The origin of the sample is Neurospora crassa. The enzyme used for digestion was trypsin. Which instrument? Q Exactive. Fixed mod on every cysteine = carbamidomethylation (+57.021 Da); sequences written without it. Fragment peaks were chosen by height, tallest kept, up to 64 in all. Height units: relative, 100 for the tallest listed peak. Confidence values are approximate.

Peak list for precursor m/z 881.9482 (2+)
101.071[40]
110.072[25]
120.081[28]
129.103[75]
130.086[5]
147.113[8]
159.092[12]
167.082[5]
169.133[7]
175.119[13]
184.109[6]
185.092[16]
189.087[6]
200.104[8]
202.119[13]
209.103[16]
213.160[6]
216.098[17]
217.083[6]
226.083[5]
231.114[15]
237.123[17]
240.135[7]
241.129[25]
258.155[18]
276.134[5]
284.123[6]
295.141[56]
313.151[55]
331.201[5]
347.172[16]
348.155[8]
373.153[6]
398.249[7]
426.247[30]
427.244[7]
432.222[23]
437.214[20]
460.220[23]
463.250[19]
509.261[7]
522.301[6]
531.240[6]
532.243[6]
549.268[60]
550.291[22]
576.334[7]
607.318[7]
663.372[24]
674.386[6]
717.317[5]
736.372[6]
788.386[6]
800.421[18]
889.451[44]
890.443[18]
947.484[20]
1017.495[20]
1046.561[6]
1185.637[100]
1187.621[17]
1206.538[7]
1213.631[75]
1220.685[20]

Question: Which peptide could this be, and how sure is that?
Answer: SEKGEWVFHSIGGTTK
Match confidence: 0.90

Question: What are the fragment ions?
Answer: 147.11 y1, 463.25 y5, 576.33 y6, 663.37 y7, 800.42 y8, 947.48 y9, 1046.56 y10, 217.08 b2, 531.24 b5, 717.32 b6, 129.10 y1-H2O, 130.09 y1-NH3, 331.20 y3-H2O, 189.09 a2, 110.07 immonium H, 120.08 immonium F, 159.09 immonium W
Likely interfering peptide: TRPAPPGPDAGPVPSQFA, 2+, precursor 881.45. Ions: 237.12 y2, 258.16 b2, 426.25 b4, 549.27 y5, 889.45 b9, 1213.63 b13